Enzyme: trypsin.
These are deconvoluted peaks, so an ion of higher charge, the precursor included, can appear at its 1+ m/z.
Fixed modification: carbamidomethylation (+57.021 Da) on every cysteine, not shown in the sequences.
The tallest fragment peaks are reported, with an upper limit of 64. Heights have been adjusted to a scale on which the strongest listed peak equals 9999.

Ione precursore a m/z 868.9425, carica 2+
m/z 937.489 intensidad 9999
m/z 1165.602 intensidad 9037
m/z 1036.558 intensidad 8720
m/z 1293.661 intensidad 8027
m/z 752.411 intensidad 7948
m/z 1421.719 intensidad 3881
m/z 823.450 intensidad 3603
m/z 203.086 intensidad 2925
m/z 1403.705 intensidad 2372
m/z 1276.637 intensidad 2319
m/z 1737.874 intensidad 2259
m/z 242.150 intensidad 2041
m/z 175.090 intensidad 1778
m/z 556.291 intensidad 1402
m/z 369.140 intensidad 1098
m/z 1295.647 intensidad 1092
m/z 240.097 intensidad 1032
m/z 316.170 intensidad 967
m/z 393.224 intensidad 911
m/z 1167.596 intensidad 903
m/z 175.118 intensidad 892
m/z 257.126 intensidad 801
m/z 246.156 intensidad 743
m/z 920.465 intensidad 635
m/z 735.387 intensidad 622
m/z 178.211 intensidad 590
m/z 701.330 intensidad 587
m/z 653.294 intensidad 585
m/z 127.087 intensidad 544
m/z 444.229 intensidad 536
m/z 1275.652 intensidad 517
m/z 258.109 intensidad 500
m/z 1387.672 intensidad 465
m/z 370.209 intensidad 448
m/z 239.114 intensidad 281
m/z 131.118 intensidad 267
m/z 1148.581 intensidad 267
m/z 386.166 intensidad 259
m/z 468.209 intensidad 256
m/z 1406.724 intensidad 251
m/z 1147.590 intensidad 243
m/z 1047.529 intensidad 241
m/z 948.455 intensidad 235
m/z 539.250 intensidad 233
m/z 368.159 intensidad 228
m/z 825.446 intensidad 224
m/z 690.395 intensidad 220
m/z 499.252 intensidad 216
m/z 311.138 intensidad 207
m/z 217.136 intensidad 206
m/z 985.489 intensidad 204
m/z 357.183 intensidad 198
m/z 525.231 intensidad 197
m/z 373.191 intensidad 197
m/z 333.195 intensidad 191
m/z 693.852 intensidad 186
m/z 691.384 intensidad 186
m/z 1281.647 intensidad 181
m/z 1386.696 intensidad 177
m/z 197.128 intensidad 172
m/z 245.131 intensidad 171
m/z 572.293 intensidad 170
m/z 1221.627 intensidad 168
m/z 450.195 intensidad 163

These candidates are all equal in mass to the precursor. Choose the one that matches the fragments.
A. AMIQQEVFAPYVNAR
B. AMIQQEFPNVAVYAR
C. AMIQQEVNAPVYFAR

Candidate C: AMIQQEVNAPVYFAR. Looking at matched b and y ions, we get 12 for A, 11 for B and 17 for C.

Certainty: 99%
Peak labels: 175.090 a2 | 175.118 y1 | 197.128 PV internal | 203.086 b2 | 217.136 MI-28 internal | 240.097 QE-18 internal | 242.150 IQ internal | 245.131 MI internal | 246.156 y2 | 257.126 QQ internal | 258.109 QE internal | 311.138 YF internal | 316.170 b3 | 368.159 QQE-18 internal | 370.209 IQQ internal | 373.191 MIQ internal | 386.166 QQE internal | 393.224 y3 | 444.229 b4 | 499.252 IQQE internal | 556.291 y4 | 572.293 b5 | 701.330 b6 | 735.387 y6-17 | 752.411 y6 | 823.450 y7 | 920.465 y8-17 | 937.489 y8 | 985.489 b9 | 1036.558 y9 | 1147.590 y10-18 | 1148.581 y10-17 | 1165.602 y10 | 1275.652 y11-18 | 1276.637 y11-17 | 1293.661 y11 | 1403.705 y12-18 | 1421.719 y12